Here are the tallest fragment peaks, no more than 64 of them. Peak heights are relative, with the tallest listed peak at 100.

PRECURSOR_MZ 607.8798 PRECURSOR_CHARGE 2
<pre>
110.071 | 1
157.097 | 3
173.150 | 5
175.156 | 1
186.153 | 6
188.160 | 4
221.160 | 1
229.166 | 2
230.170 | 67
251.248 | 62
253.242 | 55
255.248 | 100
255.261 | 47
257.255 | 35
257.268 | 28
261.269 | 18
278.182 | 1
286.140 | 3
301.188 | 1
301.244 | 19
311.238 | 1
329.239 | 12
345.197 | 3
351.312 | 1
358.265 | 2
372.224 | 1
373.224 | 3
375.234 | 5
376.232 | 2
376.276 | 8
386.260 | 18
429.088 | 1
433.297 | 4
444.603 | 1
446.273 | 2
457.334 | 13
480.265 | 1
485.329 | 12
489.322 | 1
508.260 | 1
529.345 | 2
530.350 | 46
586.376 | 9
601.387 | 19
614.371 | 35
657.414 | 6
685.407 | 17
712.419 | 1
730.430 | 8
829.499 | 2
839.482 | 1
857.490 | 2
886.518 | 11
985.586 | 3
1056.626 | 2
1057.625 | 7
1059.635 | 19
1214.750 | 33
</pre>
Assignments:
376.276: y1
433.297: y2
530.350: y3
601.387: y4
730.430: y5
829.499: y6
886.518: y7
329.239: b1
386.260: b2
485.329: b3
614.371: b4
685.407: b5
839.482: b7
712.419: y5-H2O
301.244: a1
358.265: a2
457.334: a3
586.376: a4
657.414: a5
1214.750: p
286.140: internal GVE
230.170: cleaved tag
Best candidate: [+229.1629]-VGVEAPGK[+229.1629]
Reliability: 99%
Elemental formula: C49[13C]8H97N11[15N]2O15; Theoretical neutral mass: 1213.7436 Da; Bonds covered: 7 of 7; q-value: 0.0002; Neutral mass: 1213.745 Da; Order not fixed by the main ion series: none

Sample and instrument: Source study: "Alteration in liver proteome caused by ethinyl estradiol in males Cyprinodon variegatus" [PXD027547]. Species sampled: Cyprinodon variegatus. Sample conditions: run type: fraction series; material: liver; sex: male; TMT mix: 5 ethinyl estradiol 100 ng/L pools and 5 solvent control (DMSO) pools; time: 7 days exposure. The protease used was trypsin. The measurements were made on LTQ Orbitrap Elite.